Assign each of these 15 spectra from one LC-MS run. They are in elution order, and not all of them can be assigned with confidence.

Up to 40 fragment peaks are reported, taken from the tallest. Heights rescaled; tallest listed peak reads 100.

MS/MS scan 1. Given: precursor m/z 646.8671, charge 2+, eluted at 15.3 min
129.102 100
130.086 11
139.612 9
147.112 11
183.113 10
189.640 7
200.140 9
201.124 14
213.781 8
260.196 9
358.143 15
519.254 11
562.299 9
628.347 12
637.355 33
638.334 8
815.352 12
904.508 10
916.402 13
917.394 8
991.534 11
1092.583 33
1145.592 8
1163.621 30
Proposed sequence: KATSTLQQSSLK isolated at M+1, 0.99
PTMs: none; Molecular formula: C54H98N16O20; Calculated mass: 1290.7143 Da; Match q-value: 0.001; Organism: Psylliodes chrysocephalus; Neutral mass: 1291.720 Da (M+1 peak)
Ions assigned: y1-H2O at 129.102; y1-NH3 at 130.086; y1 at 147.112; b2-NH3 at 183.113; b2 at 200.140; internal-SL at 201.124; y2 at 260.196; precursor-H2O^2 at 637.355; y8 at 904.508; y9 at 991.534; y10 at 1092.583; y11 at 1163.621

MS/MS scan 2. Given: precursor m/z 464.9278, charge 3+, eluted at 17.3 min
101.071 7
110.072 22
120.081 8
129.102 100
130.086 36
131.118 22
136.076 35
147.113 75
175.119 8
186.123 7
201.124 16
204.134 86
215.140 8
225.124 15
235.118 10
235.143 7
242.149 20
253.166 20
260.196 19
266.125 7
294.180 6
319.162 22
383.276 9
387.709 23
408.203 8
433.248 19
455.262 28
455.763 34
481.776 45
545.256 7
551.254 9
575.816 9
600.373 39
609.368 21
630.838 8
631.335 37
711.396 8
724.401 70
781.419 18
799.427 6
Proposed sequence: IQTSPHQPSGVIK isolated at M+1, 0.99
PTMs: none; Molecular formula: C61H102N18O19; Calculated mass: 1390.7569 Da; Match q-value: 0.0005; Organism: Psylliodes chrysocephalus; Neutral mass: 1391.762 Da (M+1 peak)
Ions assigned: Q immonium at 101.071; H immonium at 110.072; y1-H2O at 129.102; y1-NH3 at 130.086; y1 at 147.113; b2-NH3 at 225.124; b2 at 242.149; y2 at 260.196; y8^2 at 433.248; y9^2 at 481.776; y11^2 at 575.816; y6 at 600.373; y12-H2O^2 at 630.838; y12-NH3^2 at 631.335; y7-NH3 at 711.396

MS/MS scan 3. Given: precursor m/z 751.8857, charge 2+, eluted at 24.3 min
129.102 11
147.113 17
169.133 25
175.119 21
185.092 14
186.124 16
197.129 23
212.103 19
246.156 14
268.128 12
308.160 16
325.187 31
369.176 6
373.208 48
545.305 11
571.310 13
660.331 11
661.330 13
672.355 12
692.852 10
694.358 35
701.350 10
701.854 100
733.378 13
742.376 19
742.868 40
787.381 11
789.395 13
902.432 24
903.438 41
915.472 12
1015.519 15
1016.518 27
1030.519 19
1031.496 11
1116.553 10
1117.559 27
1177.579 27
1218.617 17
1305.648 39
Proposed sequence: NPLFDKDTPTPEK isolated at M+1, 0.99
PTMs: none; Molecular formula: C67H104N16O23; Calculated mass: 1500.7460 Da; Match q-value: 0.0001; Organism: Psylliodes chrysocephalus; Neutral mass: 1501.757 Da (M+1 peak)
Ions assigned: y1-H2O at 129.102; y1 at 147.113; b2 at 212.103; b3-NH3 at 308.160; b3 at 325.187; y3 at 373.208; y5 at 571.310; y6 at 672.355; y12^2 at 694.358; precursor-H2O^2 at 742.376; precursor-NH3^2 at 742.868; y7 at 787.381; y8 at 915.472; y10 at 1177.579

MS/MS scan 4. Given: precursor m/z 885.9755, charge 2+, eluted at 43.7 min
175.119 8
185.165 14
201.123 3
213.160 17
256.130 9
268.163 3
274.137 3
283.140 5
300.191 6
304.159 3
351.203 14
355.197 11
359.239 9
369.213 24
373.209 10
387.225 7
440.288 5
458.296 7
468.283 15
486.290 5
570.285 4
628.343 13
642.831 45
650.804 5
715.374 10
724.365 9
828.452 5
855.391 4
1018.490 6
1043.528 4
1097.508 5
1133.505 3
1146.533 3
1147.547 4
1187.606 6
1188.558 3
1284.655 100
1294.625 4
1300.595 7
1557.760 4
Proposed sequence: VISSVPGSSQLSPGDALR isolated at M+1, 0.99
PTMs: none; Molecular formula: C75H128N22O27; Calculated mass: 1768.9319 Da; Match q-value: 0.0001; Organism: Psylliodes chrysocephalus; Neutral mass: 1769.936 Da (M+1 peak)
Ions assigned: y1 at 175.119; a2 at 185.165; internal-IS at 201.123; b2 at 213.160; internal-SSV-H2O at 256.130; internal-SSV at 274.137; b3 at 300.191; internal-LSPG at 355.197; y3 at 359.239; b4-H2O at 369.213; b4 at 387.225; a5 at 458.296; b5-H2O at 468.283; b5 at 486.290; internal-PGSSQL at 570.285; y6 at 628.343; y13^2 at 642.831; y7 at 715.374; y8 at 828.452; y10 at 1043.528; y12 at 1187.606; y13 at 1284.655; y16 at 1557.760

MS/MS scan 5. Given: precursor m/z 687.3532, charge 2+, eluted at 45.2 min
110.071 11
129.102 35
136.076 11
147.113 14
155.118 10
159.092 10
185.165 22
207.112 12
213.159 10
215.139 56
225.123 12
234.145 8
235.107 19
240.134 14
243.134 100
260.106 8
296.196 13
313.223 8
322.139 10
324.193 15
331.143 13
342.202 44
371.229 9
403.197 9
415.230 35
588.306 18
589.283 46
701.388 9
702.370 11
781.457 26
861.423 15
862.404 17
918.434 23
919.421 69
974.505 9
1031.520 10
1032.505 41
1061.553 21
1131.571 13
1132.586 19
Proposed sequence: ELVIGC(cam)LPQ(deam)ESK, 0.95
PTMs: carbamidomethylation on C6 and deamidation on Q9; Molecular formula: C59H100N14O21S; Calculated mass: 1372.6908 Da; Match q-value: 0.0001; Organism: Psylliodes chrysocephalus; Neutral mass: 1372.692 Da
Ions assigned: y1-H2O at 129.102; y1 at 147.113; internal-LV-CO at 185.165; internal-LV at 213.159; a2 at 215.139; b2-H2O at 225.123; y2 at 234.145; b2 at 243.134; b3-H2O at 324.193; internal-IGC(cam) at 331.143; b3 at 342.202; y5 at 589.283; y6 at 702.370; y7 at 862.404; y8 at 919.421; y9 at 1032.505; y10 at 1131.571

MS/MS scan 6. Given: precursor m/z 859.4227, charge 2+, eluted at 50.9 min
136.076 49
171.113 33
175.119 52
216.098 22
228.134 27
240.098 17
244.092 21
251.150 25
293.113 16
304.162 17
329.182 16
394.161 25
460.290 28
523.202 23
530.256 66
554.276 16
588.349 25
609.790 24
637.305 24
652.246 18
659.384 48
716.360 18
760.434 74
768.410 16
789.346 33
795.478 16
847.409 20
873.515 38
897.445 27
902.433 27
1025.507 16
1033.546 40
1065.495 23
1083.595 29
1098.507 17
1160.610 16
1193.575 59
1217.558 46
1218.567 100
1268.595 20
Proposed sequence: AVLN(deam)TPC(cam)IMSVPEER isolated at M+1, 0.80 or AVLNTPC(cam)IMSVPEER isolated at M+2, 0.05
Organism: Psylliodes chrysocephalus; Neutral mass: 1716.831 Da (M+1 peak)
Ions assigned (best match): b2 at 171.113; y1 at 175.119; y2 at 304.162; y4 at 530.256; y6 at 716.360; y7 at 847.409; y10 at 1217.558; y10 M+1 at 1218.567

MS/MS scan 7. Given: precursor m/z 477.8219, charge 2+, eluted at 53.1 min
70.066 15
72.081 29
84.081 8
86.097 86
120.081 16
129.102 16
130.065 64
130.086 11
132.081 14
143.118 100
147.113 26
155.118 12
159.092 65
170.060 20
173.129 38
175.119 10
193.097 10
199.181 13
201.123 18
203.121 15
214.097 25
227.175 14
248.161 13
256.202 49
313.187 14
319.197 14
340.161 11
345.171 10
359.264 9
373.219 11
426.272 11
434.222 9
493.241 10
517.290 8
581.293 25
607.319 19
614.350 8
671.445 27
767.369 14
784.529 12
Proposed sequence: (cam)-LLNVVIVK, 0.75
Neutral mass: 953.629 Da
Ions assigned: V immonium at 72.081; K-NH3 immonium at 84.081; L/I immonium at 86.097; y1-H2O at 129.102; y1-NH3 at 130.086; a1 at 143.118; y1 at 147.113; a2 at 256.202; internal-NVV at 313.187; y3 at 359.264; internal-LNVV at 426.272; y6 at 671.445; y7 at 784.529

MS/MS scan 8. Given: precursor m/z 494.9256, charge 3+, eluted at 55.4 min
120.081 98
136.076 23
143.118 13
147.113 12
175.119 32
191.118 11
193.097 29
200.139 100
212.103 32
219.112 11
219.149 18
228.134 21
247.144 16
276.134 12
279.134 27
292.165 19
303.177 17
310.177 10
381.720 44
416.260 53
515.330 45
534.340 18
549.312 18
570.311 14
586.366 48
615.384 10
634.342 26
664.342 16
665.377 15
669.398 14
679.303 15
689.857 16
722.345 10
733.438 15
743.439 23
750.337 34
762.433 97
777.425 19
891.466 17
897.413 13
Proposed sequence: NTQEALAFAVLQR, carrying a sodium ion in place of a proton (+21.982 Da) at an undetermined site, 0.90
Organism: Psylliodes chrysocephalus; Neutral mass: 1481.755 Da
Ions assigned: F immonium at 120.081; y1 at 175.119; y2 at 303.177; y3 at 416.260; y4 at 515.330; y10^2 at 570.311; y5 at 586.366; y11^2 at 634.342; b6 at 679.303; a7 at 722.345; y6 at 733.438; b7 at 750.337; b8 at 897.413

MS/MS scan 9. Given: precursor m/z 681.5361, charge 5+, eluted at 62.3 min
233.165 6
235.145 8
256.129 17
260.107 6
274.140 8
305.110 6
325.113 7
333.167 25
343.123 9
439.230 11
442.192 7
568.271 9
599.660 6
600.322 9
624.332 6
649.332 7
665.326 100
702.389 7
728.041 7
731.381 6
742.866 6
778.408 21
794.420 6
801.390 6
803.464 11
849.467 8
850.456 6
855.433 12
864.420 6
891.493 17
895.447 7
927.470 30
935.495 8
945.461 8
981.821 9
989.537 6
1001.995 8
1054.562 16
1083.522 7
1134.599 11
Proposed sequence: ADSSVYPNLGLHHFFYAADDKYLIPEYTR isolated at M+1, 0.90
PTMs: none; Molecular formula: C159H224N38O46; Calculated mass: 3401.6357 Da; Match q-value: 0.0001; Organism: Psylliodes chrysocephalus; Neutral mass: 3402.644 Da (M+1 peak)
Ions assigned: internal-SSV-H2O at 256.129; internal-SSV at 274.140; y5^2 at 333.167; b4-H2O at 343.123; y3 at 439.230; b5-H2O at 442.192; y4 at 568.271; y5 at 665.326; y6 at 778.408; y7 at 891.493; y23^3 at 927.470; y24^3 at 981.821; y8 at 1054.562

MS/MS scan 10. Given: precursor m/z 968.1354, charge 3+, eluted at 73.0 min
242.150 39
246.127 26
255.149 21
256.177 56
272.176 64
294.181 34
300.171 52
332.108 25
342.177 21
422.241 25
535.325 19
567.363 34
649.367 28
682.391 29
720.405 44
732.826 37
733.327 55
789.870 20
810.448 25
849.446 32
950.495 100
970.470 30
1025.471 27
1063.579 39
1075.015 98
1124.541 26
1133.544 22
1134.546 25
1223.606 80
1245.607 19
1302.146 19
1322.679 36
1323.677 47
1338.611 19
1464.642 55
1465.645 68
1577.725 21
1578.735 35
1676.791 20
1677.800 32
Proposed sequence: RVPTIDQC(cam)YTDDIVC(cam)ITEANLQFK isolated at M+3, 0.99
PTMs: carbamidomethylation on C8 and carbamidomethylation on C15; Molecular formula: C125H199N33O42S2; Calculated mass: 2898.3892 Da; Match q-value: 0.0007; Organism: Psylliodes chrysocephalus; Neutral mass: 2901.384 Da (M+3 peak)
Ions assigned: internal-LQ at 242.150; b2 at 256.177; y2 at 294.181; internal-TDD at 332.108; y3 at 422.241; y4 at 535.325; b5 at 567.363; y5 at 649.367; b6 at 682.391; y6 at 720.405; b12^2 at 732.826; b12^2 M+1 at 733.327; b7 at 810.448; y7 at 849.446; y8 at 950.495; b8 at 970.470; y9 at 1063.579; b9 at 1133.544; b9 M+1 at 1134.546; y10 at 1223.606; y11 at 1322.679; y11 M+1 at 1323.677; b12 at 1464.642; b12 M+1 at 1465.645; b13 at 1577.725; b13 M+1 at 1578.735; b14 at 1676.791; b14 M+1 at 1677.800

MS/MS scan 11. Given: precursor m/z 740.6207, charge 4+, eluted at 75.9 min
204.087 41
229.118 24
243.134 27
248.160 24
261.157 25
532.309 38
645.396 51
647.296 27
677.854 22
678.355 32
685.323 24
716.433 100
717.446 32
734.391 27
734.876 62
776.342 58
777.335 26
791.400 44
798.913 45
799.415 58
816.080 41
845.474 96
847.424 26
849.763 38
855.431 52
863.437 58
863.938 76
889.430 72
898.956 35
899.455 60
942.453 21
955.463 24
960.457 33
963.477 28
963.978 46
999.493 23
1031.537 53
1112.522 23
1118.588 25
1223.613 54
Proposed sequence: GLIHLC(cam)TDSDKEVLQMSWEALNAVTK isolated at M+1, 0.90
PTMs: carbamidomethylation on C6; Molecular formula: C128H208N34O42S2; Calculated mass: 2957.4627 Da; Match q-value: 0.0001; Organism: Psylliodes chrysocephalus; Neutral mass: 2958.454 Da (M+1 peak)
Ions assigned: y2 at 248.160; y5 at 532.309; y6 at 645.396; b12^2 at 685.323; y7 at 716.433; b14^2 at 791.400; y8 at 845.474; b15^2 at 855.431; b17-H2O^2 at 955.463; y9 at 1031.537; b10 at 1112.522; y10 at 1118.588

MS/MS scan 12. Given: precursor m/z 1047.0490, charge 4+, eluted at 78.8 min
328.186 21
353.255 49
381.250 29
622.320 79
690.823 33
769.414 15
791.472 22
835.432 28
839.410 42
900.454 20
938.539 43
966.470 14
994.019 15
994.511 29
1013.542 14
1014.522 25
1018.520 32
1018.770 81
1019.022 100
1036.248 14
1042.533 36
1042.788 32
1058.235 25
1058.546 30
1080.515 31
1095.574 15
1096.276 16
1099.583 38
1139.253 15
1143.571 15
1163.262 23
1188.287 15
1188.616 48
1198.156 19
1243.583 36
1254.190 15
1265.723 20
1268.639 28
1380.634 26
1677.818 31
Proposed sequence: LPGISETAMIFAGVDVTREPIPVLPTVHYNMGGVPTNYK isolated at M+1, 0.90
PTMs: none; Molecular formula: C190H299N47O55S2; Calculated mass: 4183.1486 Da; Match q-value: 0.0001; Organism: Psylliodes chrysocephalus; Neutral mass: 4184.167 Da (M+1 peak)
Ions assigned: a4 at 353.255; b4 at 381.250; y5 at 622.320; y12^2 at 690.823; b8 at 769.414; y8 at 835.432; y15^2 at 839.410; b9 at 900.454; y9 at 966.470; y18^2 at 994.019; b19^2 at 994.511; b10 at 1013.542; y38^4 at 1018.520; y38^4 M+1 at 1018.770; y38^4 M+2 at 1019.022; precursor-NH3^4 at 1042.533; precursor-NH3^4 M+1 at 1042.788; y10 at 1080.515; y30^3 at 1095.574; b21^2 at 1099.583; y31^3 at 1139.253; b34^3 at 1188.287; b23-H2O^2 at 1188.616; y11 at 1243.583; b24^2 at 1254.190; y35^3 at 1268.639; y12 at 1380.634; y15 at 1677.818

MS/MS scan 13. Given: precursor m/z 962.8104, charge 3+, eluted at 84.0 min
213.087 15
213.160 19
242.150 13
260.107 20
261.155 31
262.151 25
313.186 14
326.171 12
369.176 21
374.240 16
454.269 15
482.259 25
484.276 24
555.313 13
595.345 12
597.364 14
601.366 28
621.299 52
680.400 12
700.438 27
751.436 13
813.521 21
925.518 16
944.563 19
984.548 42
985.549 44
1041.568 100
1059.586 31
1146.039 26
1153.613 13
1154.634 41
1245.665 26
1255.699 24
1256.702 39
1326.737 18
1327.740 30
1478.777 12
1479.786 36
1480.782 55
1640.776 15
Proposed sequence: LVSFLLHDPTC(cam)DGGQWDMLVNLINK isolated at M+1, 0.55 or LVSFLLHDPTC(cam)DGGQ(deam)WDMLVNLINK, 0.30
Organism: Psylliodes chrysocephalus; Neutral mass: 2885.409 Da (M+1 peak)
Ions assigned (best match): b2 at 213.160; y2 at 261.155; y3 at 374.240; y5 at 601.366; y6 at 700.438; y7 at 813.521; b8 at 925.518; y8 at 944.563; y9-H2O at 1041.568; y9 at 1059.586; y10 at 1245.665; b15 at 1640.776

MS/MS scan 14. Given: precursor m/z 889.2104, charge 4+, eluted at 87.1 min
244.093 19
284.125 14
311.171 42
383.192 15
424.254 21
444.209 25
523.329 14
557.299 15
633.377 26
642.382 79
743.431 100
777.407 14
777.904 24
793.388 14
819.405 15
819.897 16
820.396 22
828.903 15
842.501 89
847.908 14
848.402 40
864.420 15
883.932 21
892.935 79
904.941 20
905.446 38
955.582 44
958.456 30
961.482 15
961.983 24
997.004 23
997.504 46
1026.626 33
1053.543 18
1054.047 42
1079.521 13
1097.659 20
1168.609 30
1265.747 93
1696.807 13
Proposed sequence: FADENGYNHPLTLLAAGMIAGMPAAALVTPADVIK isolated at M+1, 0.90
PTMs: none; Molecular formula: C160H254N40O47S2; Calculated mass: 3551.8156 Da; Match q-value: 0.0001; Organism: Psylliodes chrysocephalus; Neutral mass: 3552.812 Da (M+1 peak)
Ions assigned: internal-EN at 244.093; internal-PAD at 284.125; internal-PAAA at 311.171; internal-PADV at 383.192; internal-PAAAL at 424.254; internal-PAAALV at 523.329; y13^2 at 633.377; y6 at 642.382; y7 at 743.431; b14^2 at 793.388; b15-H2O^2 at 819.897; b15-NH3^2 at 820.396; b15^2 at 828.903; y8 at 842.501; b16^2 at 864.420; b17-H2O^2 at 883.932; b17^2 at 892.935; y9 at 955.582; b18^2 at 958.456; y10 at 1026.626; y11 at 1097.659; y13 at 1265.747

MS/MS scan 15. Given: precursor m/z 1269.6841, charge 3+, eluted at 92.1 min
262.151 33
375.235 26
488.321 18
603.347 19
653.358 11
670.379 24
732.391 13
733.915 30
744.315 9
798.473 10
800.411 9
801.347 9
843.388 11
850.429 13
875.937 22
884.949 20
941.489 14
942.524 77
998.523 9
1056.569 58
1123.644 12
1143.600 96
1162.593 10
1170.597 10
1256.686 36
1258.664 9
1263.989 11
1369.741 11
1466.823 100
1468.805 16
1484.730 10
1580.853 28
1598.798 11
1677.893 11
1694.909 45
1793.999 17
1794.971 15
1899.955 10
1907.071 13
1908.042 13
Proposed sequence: SILENLKPLDSSWDTSILVNNPLLSNPLEDIISR isolated at M+1, 0.99
PTMs: none; Molecular formula: C169H277N43O56; Calculated mass: 3805.0149 Da; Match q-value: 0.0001; Organism: Psylliodes chrysocephalus; Neutral mass: 3806.030 Da (M+1 peak)
Ions assigned: y2 at 262.151; y3 at 375.235; y4 at 488.321; y5 at 603.347; b6-NH3 at 653.358; b6 at 670.379; y6 at 732.391; y13^2 at 733.915; b7 at 798.473; b15^2 at 850.429; b16-H2O^2 at 884.949; b17-H2O^2 at 941.489; y8 at 942.524; b18-NH3^2 at 998.523; y9 at 1056.569; b10 at 1123.644; y10 at 1143.600; b21^2 at 1170.597; y11 at 1256.686; y13 at 1466.823; y14 at 1580.853; b14 at 1598.798; y15-NH3 at 1677.893; y15 at 1694.909; y16 at 1793.999; b17 at 1899.955; y17 at 1907.071

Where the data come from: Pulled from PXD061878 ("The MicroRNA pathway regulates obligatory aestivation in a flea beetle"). Sample organism: Psylliodes chrysocephalus. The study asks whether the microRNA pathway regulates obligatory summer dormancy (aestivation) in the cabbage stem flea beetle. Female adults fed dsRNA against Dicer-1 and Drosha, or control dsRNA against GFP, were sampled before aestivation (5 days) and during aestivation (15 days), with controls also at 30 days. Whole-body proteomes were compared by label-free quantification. Cleaved with trypsin. How were the spectra acquired? On Q Exactive, using HCD.